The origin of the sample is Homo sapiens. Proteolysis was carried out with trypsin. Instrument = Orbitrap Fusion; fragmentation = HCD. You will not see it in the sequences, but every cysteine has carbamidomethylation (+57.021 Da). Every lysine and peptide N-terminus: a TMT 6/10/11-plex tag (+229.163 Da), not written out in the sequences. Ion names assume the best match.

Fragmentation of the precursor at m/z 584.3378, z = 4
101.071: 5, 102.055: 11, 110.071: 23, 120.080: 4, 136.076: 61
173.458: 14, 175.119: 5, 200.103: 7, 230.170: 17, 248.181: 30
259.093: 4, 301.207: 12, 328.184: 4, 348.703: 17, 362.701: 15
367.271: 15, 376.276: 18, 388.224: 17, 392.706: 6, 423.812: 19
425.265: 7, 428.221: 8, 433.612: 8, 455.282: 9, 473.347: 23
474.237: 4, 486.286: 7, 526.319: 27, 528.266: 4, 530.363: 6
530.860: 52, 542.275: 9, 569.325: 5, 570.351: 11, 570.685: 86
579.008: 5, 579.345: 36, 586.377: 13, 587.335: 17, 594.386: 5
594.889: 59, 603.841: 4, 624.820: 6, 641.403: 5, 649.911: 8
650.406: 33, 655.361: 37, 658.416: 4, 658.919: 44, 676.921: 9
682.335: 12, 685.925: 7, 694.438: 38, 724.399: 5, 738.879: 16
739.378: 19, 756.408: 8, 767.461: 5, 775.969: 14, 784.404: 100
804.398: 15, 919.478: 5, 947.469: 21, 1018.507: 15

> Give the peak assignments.
376.276 → y1 +K
367.271 → y2++ +K
423.812 → y3++ +L
473.347 → y4++ +V
530.860 → y5++ +D
594.889 → y6++ +Q
658.919 → y7++ +Q
694.438 → y8++ +A
775.969 → y9++ +Y
301.207 → b1 +A
455.282 → b3 +PG
526.319 → b4 +A
655.361 → b5 +E
784.404 → b6 +E
947.469 → b7 +Y
1018.507 → b8 +A
586.377 → y6-NH3++
649.911 → y7-H2O++
650.406 → y7-NH3++
685.925 → y8-NH3++
767.461 → y9-NH3++
756.408 → a6
919.478 → a7
200.103 → int AQ
259.093 → int EE
101.071 → Q immonium
102.055 → E immonium
136.076 → Y immonium
230.170 → tag ion

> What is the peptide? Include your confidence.
APGAEEYAQQDVLKK (0.99)

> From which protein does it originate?
2',3'-cyclic-nucleotide 3'-phosphodiesterase (CNP, P09543), residues 262 to 276.

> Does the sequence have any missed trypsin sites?
1, on the C-terminal side of K14.

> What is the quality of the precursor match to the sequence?
The m/z calculates to 584.3373, so the error is +0.9 ppm.